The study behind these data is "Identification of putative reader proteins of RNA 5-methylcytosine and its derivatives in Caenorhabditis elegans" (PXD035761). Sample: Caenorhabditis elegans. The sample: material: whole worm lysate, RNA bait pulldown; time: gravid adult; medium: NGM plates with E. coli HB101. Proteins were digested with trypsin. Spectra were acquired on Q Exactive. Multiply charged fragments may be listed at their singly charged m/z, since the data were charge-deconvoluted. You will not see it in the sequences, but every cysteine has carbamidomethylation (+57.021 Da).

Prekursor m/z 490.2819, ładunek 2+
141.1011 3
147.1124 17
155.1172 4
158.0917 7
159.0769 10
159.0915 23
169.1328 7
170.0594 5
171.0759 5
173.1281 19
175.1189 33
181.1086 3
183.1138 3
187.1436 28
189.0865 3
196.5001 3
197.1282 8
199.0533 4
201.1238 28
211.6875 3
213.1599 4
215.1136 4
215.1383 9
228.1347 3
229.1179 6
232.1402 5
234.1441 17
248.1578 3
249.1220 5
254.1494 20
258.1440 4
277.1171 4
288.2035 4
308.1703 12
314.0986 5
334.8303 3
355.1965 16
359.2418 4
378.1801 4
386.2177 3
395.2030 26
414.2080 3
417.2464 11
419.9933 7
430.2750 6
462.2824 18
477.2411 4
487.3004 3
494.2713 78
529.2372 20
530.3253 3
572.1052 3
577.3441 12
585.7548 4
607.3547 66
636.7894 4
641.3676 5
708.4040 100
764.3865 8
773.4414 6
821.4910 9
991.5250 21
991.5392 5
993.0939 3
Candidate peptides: {"ASLTIVYGR": "99%"}
Precursor mass error: -0.6 ppm; Intensity explained: 62%; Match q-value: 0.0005; Protein's organism: Caenorhabditis elegans; Observed mass: 978.549 Da
Matched peaks: 158.0917: y1-NH3, 159.0769: b2, 173.1281: int SL-CO, 175.1189: y1, 183.1138: int SL-H2O, 187.1436: int LT-CO, 197.1282: int LT-H2O, 201.1238: int SL, 213.1599: int IV, 215.1136: y2-NH3, 215.1383: int LT, 232.1402: y2, 254.1494: b3-H2O, 355.1965: b4-H2O, 378.1801: y3-NH3, 395.2030: y3, 477.2411: y4-NH3, 494.2713: y4, 607.3547: y5, 708.4040: y6, 821.4910: y7